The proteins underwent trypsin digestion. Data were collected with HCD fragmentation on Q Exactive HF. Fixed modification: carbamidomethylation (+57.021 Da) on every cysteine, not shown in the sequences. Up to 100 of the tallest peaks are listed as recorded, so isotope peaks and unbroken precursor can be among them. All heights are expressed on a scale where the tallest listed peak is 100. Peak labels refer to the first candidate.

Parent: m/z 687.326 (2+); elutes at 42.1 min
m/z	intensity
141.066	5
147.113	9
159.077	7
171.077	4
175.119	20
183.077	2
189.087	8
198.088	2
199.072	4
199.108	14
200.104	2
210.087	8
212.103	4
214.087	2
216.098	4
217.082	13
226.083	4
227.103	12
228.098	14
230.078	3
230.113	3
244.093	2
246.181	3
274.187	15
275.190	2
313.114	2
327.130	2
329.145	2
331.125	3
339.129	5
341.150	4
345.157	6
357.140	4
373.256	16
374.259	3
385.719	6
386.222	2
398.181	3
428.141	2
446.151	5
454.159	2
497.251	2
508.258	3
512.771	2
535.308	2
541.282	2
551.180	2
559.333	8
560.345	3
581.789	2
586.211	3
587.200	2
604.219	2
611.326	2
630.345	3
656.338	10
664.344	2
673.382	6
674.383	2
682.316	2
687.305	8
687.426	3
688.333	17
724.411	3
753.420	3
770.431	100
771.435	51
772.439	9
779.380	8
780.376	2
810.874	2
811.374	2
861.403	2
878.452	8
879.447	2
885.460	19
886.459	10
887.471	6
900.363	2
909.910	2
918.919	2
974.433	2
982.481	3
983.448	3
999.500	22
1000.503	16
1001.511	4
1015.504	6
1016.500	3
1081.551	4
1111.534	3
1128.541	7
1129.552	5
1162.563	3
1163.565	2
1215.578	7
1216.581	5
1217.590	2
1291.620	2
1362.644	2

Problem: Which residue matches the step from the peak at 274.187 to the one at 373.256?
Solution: Gap of 99.069 observed, consistent with residue mass 99.068 for valine (V).

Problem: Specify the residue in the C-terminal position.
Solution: That is arginine (R).

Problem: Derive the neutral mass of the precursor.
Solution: A neutral mass of 1372.637 Da follows from (m/z − 1.00728) × 2.

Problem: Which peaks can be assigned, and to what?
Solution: {"175.119": "y1 +R", "274.187": "y2 +V", "373.256": "y3 +V", "559.333": "y4 +W", "673.382": "y5 +N", "770.431": "y6 +P", "385.719": "y6++", "885.460": "y7 +D", "999.500": "y8 +N", "1128.541": "y9 +Q[Deamidated]", "1215.578": "y10 +S", "159.077": "b2 +GT", "604.219": "b6", "982.481": "y8-NH3", "141.066": "b2-H2O", "228.098": "b3-H2O", "357.140": "b4-H2O", "586.211": "b6-H2O", "587.200": "b6-NH3", "171.077": "internal TS-H2O", "189.087": "internal TS", "199.072": "internal SQ[Deamidated]-H2O", "212.103": "internal PN", "216.098": "internal Q[Deamidated]N-CO", "217.082": "internal SQ[Deamidated]", "230.078": "internal ND", "244.093": "internal Q[Deamidated]N", "313.114": "internal SQ[Deamidated]N-H2O", "327.130": "internal NDP", "331.125": "internal SQ[Deamidated]N", "398.181": "internal PNW", "446.151": "internal SQ[Deamidated]ND", "497.251": "internal PNWV", "275.190": "y2 iso1", "374.259": "y3 iso1", "386.222": "y6++ iso1", "674.383": "y5 iso1", "771.435": "y6 iso1", "772.439": "y6 iso2", "886.459": "y7 iso1", "887.471": "y7 iso2", "1000.503": "y8 iso1", "1001.511": "y8 iso2", "1129.552": "y9 iso1", "1216.581": "y10 iso1", "1217.590": "y10 iso2"}

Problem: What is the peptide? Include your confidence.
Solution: GTSQ[Deamidated]NDPNWVVR
How sure: 99%
Runners-up: none

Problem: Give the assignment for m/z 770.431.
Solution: The peak at m/z 770.431 belongs to y6, i.e. the last 6 residues (PNWVVR), charge 1+.

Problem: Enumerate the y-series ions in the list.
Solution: y1, y2, y3, y4, y5, y6, y7, y8, y9 and y10.